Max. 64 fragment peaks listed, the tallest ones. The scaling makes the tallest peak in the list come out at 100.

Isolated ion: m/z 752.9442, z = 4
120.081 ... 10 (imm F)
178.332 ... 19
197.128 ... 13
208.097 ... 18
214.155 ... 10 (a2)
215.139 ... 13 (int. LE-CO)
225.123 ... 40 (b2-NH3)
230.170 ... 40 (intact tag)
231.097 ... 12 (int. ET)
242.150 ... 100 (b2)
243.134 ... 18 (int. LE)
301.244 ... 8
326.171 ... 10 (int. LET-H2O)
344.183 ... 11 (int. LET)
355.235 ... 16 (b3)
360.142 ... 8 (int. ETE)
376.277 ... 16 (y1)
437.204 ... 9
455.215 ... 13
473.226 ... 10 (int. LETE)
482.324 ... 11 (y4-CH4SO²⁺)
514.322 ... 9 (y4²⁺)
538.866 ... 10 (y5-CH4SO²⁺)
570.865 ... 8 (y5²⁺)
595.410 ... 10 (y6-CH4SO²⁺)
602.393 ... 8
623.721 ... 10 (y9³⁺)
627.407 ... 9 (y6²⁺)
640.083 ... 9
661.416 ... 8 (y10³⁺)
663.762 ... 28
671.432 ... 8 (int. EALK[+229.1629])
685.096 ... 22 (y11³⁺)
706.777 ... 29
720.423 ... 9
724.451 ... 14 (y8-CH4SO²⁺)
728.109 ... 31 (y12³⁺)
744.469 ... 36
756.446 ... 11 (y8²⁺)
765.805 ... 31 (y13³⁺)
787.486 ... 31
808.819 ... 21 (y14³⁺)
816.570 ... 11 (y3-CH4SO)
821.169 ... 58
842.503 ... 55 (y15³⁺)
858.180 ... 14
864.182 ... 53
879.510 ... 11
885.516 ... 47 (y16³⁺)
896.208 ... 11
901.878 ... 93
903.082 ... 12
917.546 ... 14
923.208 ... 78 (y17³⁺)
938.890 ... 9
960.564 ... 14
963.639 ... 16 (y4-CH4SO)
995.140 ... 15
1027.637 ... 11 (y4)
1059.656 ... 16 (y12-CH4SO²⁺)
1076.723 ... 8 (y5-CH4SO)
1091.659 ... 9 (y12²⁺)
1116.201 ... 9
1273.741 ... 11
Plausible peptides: {"LQLETEIEALK[+229.1629]EELLFM[+15.9949]K[+229.1629]K[+229.1629]": "99%"}
Modifications: a TMT 6/10/11-plex tag on K11, oxidation on M17, a TMT 6/10/11-plex tag on K18 and a TMT 6/10/11-plex tag on K19; Elemental formula: C129[13C]12H237N26[15N]3O39S; Calculated monoisotopic mass: 3007.7488 Da; Mass error: -0.4 ppm; Matched intensity: 58%; Protein: Keratin, type I cytoskeletal 18 (KRT18, P05783); Taxon: Homo sapiens; Observed mass: 3007.748 Da; Order taken from the database: L1-Q2, F16-K18

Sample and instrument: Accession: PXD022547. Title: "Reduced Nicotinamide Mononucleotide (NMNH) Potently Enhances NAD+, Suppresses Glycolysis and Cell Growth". The sample material stems from Homo sapiens. Sample conditions: material: cultured cells. The digest was prepared with trypsin. Fragmentation was carried out by HCD, with Orbitrap Fusion Lumos as the instrument.